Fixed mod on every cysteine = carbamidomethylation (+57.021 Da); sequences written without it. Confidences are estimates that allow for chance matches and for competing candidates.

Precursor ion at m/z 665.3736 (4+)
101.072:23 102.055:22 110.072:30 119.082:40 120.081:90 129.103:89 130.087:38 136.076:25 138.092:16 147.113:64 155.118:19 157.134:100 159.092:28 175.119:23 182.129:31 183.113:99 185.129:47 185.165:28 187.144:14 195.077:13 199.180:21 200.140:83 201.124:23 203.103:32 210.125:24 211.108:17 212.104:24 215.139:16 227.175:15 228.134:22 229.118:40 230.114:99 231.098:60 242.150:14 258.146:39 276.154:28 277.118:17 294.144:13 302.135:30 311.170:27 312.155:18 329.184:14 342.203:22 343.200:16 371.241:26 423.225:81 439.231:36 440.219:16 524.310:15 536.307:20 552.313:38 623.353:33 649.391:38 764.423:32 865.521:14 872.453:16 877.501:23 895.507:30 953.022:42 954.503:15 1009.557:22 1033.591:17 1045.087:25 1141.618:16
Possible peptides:
1) QVTQLAIDTEERLKGVIDLIFEK	secure, 99%
PTMs: none | Elemental formula: C119H200N30O38 | Calculated monoisotopic mass: 2657.4640 Da | Share of listed intensity explained: 80% | Bond coverage: 14 of 22 | Protein: Eukaryotic translation initiation factor 4 gamma 1 (EIF4G1, Q04637) | Organism: Homo sapiens | Order taken from the database: Q1-V2, Q4-L5, T9-K14, G15-V16
Assigned peaks:
101.07	a1
102.06	Imm-E
120.08	Imm-F
129.10	y1-H2O
130.09	y1-NH3
147.11	y1
157.13	internal LA-CO
183.11	internal VT-H2O
185.13	internal LA
199.18	internal LI-CO
200.14	a2
201.12	internal VT
203.10	internal TE-CO
210.13	b2-H2O
211.11	b2-NH3
212.10	internal TQ-H2O
227.18	internal LI
228.13	b2
229.12	internal ID
230.11	internal TQ
231.10	internal TE
242.15	internal QL
258.15	y2-H2O
276.15	y2
277.12	internal FE
311.17	b3-H2O
312.16	b3-NH3
329.18	b3
342.20	internal IDL
343.20	internal TQL
423.23	y3
439.23	b4-H2O
440.22	b4-NH3
536.31	y4
552.31	b5-H2O
623.35	b6-H2O
649.39	y5
764.42	y6
877.50	y7
895.51	y15++
953.02	y16++
1009.56	y17++
1033.59	y9
1045.09	y18++

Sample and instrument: Derived from Homo sapiens. Proteins were digested with trypsin. Peptides were fragmented with HCD.